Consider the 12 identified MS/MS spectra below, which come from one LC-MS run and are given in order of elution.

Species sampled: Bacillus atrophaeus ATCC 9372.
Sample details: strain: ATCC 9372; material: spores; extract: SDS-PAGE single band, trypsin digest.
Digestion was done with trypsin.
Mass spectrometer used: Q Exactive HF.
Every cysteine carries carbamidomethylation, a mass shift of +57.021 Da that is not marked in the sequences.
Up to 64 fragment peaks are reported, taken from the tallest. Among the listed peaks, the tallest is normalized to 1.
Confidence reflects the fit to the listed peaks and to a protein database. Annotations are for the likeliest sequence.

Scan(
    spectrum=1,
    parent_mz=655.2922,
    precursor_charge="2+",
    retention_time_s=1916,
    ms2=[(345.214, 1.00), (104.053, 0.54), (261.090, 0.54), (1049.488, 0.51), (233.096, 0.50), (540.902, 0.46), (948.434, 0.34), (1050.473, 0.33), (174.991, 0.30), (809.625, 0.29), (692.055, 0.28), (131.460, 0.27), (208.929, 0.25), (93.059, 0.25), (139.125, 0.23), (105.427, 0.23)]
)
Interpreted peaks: immonium M (104.053) | a2 (233.096) | b2 (261.090) | y3 (345.214) | y8 (948.434) | y9 (1049.488)
Assignment: METNEQTMPTK - fairly high
PTMs: none; Species: Bacillus atrophaeus

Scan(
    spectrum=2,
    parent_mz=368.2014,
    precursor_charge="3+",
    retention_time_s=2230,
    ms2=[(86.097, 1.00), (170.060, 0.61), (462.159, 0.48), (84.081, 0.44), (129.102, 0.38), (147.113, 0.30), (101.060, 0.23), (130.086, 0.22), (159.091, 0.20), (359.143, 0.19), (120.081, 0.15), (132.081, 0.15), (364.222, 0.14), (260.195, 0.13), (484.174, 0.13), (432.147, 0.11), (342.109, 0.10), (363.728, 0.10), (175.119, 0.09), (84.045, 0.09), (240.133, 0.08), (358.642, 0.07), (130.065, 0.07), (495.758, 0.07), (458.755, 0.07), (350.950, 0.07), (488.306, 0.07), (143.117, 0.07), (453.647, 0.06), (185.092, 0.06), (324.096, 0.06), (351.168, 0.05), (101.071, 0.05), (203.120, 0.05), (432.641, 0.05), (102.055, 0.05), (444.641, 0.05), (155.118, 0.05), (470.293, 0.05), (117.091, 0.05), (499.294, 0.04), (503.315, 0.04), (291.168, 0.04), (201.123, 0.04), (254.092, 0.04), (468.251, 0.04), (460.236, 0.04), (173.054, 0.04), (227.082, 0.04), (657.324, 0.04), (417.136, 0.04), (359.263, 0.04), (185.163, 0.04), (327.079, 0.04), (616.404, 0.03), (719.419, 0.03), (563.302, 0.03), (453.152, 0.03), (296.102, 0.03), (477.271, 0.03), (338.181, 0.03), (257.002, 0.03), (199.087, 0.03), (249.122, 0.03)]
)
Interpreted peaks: immonium E-H2O (84.045) | immonium K-NH3 (84.081) | immonium L/I (86.097) | immonium Q (101.071) | immonium E (102.055) | y1-H2O (129.102) | y1-NH3 (130.086) | y1 (147.113) | immonium W (159.091) | y2 (260.195) | y3 (359.263) | y6-H2O^2 (363.728) | y6-NH3^2 (364.222) | y8^2 (458.755) | y4-H2O (470.293) | y4 (488.306) | y5 (616.404)
Assignment: WGDQKEVLK - high
PTMs: none; Species: Bacillus atrophaeus

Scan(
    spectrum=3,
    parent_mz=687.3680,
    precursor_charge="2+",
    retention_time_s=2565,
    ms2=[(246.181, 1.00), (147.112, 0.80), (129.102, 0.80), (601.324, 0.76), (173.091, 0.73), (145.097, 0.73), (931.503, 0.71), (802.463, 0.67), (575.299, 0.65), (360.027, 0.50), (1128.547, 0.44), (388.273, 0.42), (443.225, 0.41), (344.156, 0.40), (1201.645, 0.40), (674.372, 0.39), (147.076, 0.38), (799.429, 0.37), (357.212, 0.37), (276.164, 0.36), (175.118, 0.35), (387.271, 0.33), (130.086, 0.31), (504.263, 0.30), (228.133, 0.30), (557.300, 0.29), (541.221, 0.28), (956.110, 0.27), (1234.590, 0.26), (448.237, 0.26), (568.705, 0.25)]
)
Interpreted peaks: y1-H2O (129.102) | y1-NH3 (130.086) | a2 (145.097) | y1 (147.112) | b2 (173.091) | y2 (246.181) | b4 (344.156) | y3-H2O (357.212) | b5 (443.225) | y4 (504.263) | y5-H2O (557.300) | y5 (575.299) | y11^2 (601.324) | y6 (674.372) | b8 (799.429) | y7 (802.463) | y8 (931.503) | b11 (1128.547) | y11 (1201.645)
Assignment: TAGNVEKVAEEVK - high
PTMs: none; Species: Bacillus atrophaeus

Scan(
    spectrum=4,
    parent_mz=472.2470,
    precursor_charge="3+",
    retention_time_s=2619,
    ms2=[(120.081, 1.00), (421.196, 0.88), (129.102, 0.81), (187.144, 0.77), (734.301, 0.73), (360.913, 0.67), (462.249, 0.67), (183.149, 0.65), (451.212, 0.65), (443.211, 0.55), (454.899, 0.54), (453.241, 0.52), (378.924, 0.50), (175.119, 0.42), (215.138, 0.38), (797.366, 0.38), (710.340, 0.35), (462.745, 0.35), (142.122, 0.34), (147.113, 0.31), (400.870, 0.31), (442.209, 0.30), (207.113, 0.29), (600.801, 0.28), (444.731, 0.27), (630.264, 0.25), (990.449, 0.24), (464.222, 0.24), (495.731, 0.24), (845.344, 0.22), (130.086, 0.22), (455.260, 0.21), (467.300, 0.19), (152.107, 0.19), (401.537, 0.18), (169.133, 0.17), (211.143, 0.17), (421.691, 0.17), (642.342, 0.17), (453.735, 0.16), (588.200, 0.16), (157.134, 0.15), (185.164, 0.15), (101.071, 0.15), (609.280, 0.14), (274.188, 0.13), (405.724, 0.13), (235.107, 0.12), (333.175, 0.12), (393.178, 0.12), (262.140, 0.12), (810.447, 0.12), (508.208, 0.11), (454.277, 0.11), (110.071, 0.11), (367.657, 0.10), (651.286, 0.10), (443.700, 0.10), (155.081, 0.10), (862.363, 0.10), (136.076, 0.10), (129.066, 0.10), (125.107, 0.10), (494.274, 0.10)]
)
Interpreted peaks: immonium Q (101.071) | y1-H2O (129.102) | y1-NH3 (130.086) | y1 (147.113) | a2 (187.144) | b2 (215.138) | y2 (262.140) | y6^2 (367.657) | y3 (393.178) | y10^3 (400.870) | int(PIKQ) (467.300) | y8^2 (495.731) | y4 (508.208) | int(PEDMD) (588.200) | y10^2 (600.801) | y6 (734.301) | y7-NH3 (845.344) | y7 (862.363) | y8 (990.449)
Assignment: LTPIKQPEDMDK - high
PTMs: none; Species: Bacillus atrophaeus

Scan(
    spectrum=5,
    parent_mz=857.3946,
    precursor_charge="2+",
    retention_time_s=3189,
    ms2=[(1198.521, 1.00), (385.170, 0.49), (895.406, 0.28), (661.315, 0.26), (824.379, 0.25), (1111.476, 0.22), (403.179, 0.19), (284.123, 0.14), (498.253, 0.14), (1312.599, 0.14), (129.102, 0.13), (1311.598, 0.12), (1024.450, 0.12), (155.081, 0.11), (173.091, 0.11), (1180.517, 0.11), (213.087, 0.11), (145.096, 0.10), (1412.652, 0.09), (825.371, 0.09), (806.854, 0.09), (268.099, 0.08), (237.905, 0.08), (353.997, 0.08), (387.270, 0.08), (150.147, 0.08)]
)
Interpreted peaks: y1-H2O (129.102) | a2 (145.096) | b2-H2O (155.081) | b2 (173.091) | b3-H2O (284.123) | b4-H2O (385.170) | b4 (403.179) | b5-H2O (498.253) | y6 (661.315) | y7 (824.379) | y8 (895.406) | y9 (1024.450) | y10 (1111.476) | y11-H2O (1180.517) | y11 (1198.521) | y12 (1311.598) | y12 iso1 (1312.599) | y13 (1412.652)
Assignment: ATETISSEAYGQDDVK - high
PTMs: none; Species: Bacillus atrophaeus

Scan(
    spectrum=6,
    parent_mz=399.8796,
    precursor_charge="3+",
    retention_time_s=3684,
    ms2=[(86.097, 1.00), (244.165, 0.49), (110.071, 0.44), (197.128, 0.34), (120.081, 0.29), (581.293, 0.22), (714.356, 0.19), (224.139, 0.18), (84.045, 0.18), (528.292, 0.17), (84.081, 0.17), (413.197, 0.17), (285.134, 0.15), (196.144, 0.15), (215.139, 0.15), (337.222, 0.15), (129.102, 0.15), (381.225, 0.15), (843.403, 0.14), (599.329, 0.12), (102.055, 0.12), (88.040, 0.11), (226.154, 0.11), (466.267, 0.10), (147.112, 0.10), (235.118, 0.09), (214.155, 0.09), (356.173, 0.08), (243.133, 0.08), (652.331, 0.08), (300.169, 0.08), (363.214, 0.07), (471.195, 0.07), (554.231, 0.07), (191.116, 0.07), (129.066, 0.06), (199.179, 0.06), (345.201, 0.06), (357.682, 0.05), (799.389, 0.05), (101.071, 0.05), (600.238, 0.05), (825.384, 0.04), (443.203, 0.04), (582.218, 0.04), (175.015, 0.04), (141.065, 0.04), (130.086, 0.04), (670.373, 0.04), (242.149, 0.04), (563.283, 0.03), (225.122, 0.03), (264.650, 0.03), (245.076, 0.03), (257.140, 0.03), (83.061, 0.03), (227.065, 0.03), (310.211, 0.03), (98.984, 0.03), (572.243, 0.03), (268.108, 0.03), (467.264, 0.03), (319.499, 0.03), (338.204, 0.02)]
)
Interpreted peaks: immonium E-H2O (84.045) | immonium K-NH3 (84.081) | immonium L/I (86.097) | immonium D (88.040) | a1 (101.071) | immonium E (102.055) | immonium H (110.071) | immonium F (120.081) | y1-H2O (129.102) | y1-NH3 (130.086) | y1 (147.112) | y3^2 (191.116) | a2 (214.155) | int(IE-CO) (215.139) | b2-H2O (224.139) | b2-NH3 (225.122) | y2-H2O (226.154) | int(ED-H2O) (227.065) | int(HP) (235.118) | b2 (242.149) | int(IE) (243.133) | y2 (244.165) | int(ED) (245.076) | int(FH-CO) (257.140) | y4^2 (264.650) | int(FH) (285.134) | y5^2 (300.169) | y8^3 (319.499) | b3-H2O (337.222) | b3-NH3 (338.204) | int(AFH) (356.173) | y6^2 (357.682) | y3-H2O (363.214) | y3 (381.225) | y7-H2O^2 (413.197) | b4-H2O (466.267) | int(DAFH) (471.195) | y4 (528.292) | b5-H2O (581.293) | y5 (599.329) | b6-H2O (652.331) | y6 (714.356) | y7-H2O (825.384) | y7 (843.403)
Assignment: QLIEDAFHPK - high
PTMs: none; Species: Bacillus atrophaeus

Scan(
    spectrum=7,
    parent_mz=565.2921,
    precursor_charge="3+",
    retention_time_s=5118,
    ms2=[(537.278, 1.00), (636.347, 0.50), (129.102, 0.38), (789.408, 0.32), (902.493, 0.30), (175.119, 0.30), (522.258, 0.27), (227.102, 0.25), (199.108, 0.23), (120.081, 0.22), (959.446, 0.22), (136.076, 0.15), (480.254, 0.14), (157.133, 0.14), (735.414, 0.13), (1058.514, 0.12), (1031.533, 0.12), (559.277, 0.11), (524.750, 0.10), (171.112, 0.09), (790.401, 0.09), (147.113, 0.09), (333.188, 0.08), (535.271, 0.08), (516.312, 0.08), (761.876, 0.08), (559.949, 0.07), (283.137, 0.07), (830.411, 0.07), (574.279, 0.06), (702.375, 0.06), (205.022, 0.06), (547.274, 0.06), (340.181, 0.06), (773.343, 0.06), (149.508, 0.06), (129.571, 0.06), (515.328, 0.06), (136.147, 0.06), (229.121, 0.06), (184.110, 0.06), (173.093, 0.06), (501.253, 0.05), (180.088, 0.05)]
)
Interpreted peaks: immonium F (120.081) | int(VA) (171.112) | y1 (175.119) | y3 (333.188) | y4 (480.254) | y5 (537.278) | y6 (636.347) | y7 (735.414) | b8 (830.411) | b9 (959.446) | b10 (1058.514)
Assignment: MKVALDDGEVVGFSAR - fairly high
PTMs: none; Species: Bacillus atrophaeus

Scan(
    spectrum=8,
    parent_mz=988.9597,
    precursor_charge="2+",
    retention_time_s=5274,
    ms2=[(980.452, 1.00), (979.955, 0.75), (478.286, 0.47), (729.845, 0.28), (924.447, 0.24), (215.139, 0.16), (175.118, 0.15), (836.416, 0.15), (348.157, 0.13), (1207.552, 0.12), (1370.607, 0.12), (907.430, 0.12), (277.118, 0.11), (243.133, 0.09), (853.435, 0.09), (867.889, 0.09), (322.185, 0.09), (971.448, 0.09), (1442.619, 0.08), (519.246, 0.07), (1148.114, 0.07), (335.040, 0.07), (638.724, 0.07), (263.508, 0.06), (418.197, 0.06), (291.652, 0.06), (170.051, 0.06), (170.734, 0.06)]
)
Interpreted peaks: y1 (175.118) | a2 (215.139) | b2 (243.133) | int(FE) (277.118) | y2 (322.185) | int(FEA) (348.157) | y3 (478.286) | b4 (519.246) | y12^2 (729.845) | y6-NH3 (836.416) | y6 (853.435) | y14^2 (867.889) | y7-NH3 (907.430) | y15^2 (924.447) | precursor-H2O^2 (979.955) | precursor-NH3^2 (980.452) | y10-NH3 (1207.552) | y11-NH3 (1370.607)
Assignment: EIFEAYNGEAPYDRFR - fairly high
PTMs: none; Species: Bacillus atrophaeus

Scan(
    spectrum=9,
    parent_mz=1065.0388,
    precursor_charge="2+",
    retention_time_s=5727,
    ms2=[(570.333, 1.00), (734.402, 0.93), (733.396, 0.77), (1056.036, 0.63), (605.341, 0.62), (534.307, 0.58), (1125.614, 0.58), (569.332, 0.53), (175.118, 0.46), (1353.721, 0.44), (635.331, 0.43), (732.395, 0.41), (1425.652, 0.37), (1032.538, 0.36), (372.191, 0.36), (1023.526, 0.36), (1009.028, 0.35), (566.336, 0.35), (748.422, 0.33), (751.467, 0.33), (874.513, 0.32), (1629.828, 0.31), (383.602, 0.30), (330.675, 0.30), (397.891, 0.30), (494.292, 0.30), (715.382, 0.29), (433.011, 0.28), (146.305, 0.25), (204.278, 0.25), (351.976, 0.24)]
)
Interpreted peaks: y1 (175.118) | y4 (534.307) | y5 (605.341) | y8 (874.513) | precursor-H2O^2 (1056.036) | y10 (1125.614) | y12 (1353.721) | b13 (1425.652) | y14 (1629.828)
Assignment: PSVESFELDHNAVVAPYVR - fairly high
PTMs: none; Species: Bacillus atrophaeus

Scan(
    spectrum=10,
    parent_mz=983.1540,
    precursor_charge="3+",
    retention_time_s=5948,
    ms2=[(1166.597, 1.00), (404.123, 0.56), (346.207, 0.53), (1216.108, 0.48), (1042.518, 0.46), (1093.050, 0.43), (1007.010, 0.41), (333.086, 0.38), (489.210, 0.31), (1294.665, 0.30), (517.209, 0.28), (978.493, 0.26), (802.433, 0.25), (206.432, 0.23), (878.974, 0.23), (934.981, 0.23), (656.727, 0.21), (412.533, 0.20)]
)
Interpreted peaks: b3 (333.086) | y4 (346.207) | b4 (404.123) | a5 (489.210) | b5 (517.209) | y8 (802.433) | y19^2 (934.981) | y20^2 (978.493) | y21^2 (1007.010) | y22^2 (1042.518) | y23^2 (1093.050) | y24^2 (1166.597) | y25^2 (1216.108)
Assignment: GCDAIVFTAGSGGSTGHDKTLLIDLDGAAK - fairly high
PTMs: only the fixed ones; Species: Bacillus atrophaeus

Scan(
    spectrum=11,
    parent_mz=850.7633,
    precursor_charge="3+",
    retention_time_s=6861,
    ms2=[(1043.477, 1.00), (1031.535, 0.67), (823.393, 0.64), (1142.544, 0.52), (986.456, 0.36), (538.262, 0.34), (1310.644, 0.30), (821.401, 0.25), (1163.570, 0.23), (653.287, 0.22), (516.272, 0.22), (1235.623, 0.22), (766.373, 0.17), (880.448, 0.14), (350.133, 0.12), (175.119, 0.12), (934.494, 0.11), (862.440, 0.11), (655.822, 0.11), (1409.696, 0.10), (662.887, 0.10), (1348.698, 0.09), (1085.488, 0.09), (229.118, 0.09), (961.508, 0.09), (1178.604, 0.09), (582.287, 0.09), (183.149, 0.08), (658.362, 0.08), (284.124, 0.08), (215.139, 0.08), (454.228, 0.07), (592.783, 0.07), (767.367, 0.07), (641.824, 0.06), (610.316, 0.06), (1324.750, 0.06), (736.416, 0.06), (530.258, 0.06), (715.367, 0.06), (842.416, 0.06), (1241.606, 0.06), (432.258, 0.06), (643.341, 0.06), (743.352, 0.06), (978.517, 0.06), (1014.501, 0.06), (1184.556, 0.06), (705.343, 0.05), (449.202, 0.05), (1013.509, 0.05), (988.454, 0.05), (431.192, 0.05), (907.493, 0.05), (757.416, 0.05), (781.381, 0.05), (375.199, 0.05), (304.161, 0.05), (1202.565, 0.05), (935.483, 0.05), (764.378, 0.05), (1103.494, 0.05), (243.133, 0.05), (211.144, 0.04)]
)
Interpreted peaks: a2 (215.139) | b2 (243.133) | b5-H2O (454.228) | y10^2 (516.272) | b7-H2O (610.316) | b8 (743.352) | y7 (764.378) | y8 (821.401) | b9 (842.416) | y9 (934.494) | y10-H2O (1013.509) | y10-NH3 (1014.501) | y10 (1031.535) | b11-H2O (1085.488) | b11 (1103.494) | y11 (1178.604) | b12-H2O (1184.556) | b12 (1202.565) | y12 (1235.623) | y13 (1348.698)
Assignment: ELAGTGVDVCTVIGFPLGANTTETK - fairly high
PTMs: only the fixed ones; Species: Bacillus atrophaeus

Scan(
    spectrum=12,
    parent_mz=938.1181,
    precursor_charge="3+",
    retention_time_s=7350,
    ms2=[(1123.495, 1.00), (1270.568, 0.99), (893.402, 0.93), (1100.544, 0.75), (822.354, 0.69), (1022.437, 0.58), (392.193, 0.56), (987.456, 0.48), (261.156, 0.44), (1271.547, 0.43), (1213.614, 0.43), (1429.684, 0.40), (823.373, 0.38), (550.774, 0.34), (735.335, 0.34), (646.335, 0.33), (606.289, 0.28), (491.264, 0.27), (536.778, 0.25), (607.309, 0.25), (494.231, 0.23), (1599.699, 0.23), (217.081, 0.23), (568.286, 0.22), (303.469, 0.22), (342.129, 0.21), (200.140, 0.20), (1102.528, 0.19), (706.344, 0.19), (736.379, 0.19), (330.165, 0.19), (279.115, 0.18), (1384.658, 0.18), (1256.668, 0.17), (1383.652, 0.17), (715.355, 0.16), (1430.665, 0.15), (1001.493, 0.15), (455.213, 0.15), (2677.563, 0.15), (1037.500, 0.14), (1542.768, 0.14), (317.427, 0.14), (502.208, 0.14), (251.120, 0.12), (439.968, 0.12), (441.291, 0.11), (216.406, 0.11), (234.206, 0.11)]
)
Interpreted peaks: int(AK) (200.140) | int(SE) (217.081) | a2 (251.120) | y2 (261.156) | b2 (279.115) | int(ISE) (330.165) | int(PED) (342.129) | y3 (392.193) | int(PEDI) (455.213) | y4 (491.264) | b9^2 (494.231) | b10^2 (550.774) | y5 (606.289) | b11^2 (607.309) | b6 (646.335) | b13-H2O^2 (706.344) | b13^2 (715.355) | y6 (735.335) | y7 (822.354) | y8 (893.402) | b9 (987.456) | y9 (1022.437) | b10 (1100.544) | y10 (1123.495) | b11 (1213.614) | y11 (1270.568) | y12 (1383.652) | y12 iso1 (1384.658) | b13 (1429.684) | b14 (1542.768) | y14 (1599.699)
Assignment: MFAKPAPEDIISELFTEASEDVMNK - high
PTMs: none; Species: Bacillus atrophaeus